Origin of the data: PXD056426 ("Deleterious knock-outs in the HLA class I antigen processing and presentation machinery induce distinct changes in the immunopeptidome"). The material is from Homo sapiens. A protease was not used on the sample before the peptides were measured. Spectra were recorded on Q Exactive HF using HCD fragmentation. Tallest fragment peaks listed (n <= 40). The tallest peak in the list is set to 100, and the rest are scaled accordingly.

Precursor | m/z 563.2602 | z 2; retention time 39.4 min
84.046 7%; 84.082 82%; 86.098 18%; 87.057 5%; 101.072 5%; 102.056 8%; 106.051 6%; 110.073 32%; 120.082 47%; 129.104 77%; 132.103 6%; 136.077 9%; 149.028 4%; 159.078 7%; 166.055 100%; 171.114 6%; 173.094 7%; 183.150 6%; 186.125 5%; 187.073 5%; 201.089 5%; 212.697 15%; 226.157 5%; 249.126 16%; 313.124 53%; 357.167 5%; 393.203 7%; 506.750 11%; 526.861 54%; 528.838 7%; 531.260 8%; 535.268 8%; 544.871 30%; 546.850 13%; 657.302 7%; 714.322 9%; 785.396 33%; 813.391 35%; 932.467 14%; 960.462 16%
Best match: GEQRGEGVFM[Oxidation], very strong
Modifications: oxidation on M10
Monoisotopic mass: 1124.4921 Da
Mass error: +12.2 ppm
Matched intensity: 47%
Cleavages seen: 5 of 9
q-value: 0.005
Organism: Homo sapiens
Order taken from the database: G1-E2, Q3-E6
What each peak is: y1 166.06, y2 313.12, b2 187.07, b6 657.30, b7 714.32, b8 813.39, b9 960.46, y2-CH4SO 249.13, a2 159.08, a8 785.40, a9 932.47, prec-CH4SO(2+) 531.26, E-H2O immonium 84.05, Q immonium 101.07, E immonium 102.06, F immonium 120.08